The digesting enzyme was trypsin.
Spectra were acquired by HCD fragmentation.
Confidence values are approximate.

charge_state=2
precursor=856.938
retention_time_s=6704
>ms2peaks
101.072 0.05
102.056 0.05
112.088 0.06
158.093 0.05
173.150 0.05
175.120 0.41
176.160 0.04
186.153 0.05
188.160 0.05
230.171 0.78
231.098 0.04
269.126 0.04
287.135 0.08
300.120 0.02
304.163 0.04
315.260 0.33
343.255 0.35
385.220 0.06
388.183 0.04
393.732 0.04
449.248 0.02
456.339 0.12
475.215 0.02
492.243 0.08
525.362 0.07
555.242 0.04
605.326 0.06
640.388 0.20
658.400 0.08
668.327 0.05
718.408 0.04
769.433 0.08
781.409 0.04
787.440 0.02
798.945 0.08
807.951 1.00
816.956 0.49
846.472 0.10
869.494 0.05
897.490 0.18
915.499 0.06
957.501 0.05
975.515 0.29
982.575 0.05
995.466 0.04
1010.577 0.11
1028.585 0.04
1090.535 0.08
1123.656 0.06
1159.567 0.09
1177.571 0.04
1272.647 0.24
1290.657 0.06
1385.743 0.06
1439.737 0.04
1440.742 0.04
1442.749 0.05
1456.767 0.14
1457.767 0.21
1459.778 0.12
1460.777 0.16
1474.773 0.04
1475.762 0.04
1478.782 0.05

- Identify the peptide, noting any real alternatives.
    (tmt)-ILS(ph)DEQLLSTER: 99%

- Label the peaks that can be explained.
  {"175.120": "y1", "304.163": "y2", "492.243": "y4", "605.326": "y5", "718.408": "y6", "846.472": "y7", "975.515": "y8", "1090.535": "y9", "343.255": "b1", "456.339": "b2", "995.466": "b6", "158.093": "y1-17", "287.135": "y2-17", "388.183": "y3-17", "475.215": "y4-17", "957.501": "y8-18", "1159.567": "y10-98", "1272.647": "y11-98", "525.362": "b3-98", "640.388": "b4-98", "769.433": "b5-98", "897.490": "b6-98", "1010.577": "b7-98", "1123.656": "b8-98", "1290.657": "b9-18", "315.260": "a1", "807.951": "precursor-98^2+", "231.098": "int. TE", "101.072": "immonium Q", "102.056": "immonium E", "112.088": "immonium R-17", "230.171": "tag ion"}

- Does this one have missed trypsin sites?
  No missed cleavages.

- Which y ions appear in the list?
  y1, y2, y4, y5, y6, y7, y8 and y9.

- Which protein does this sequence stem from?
  Protein shisa-6 (Shisa6, Q3UH99), residues 414 to 425.

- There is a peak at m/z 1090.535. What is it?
  That peak, m/z 1090.535, is y9: the last 9 residues (DEQLLSTER), charge 1+.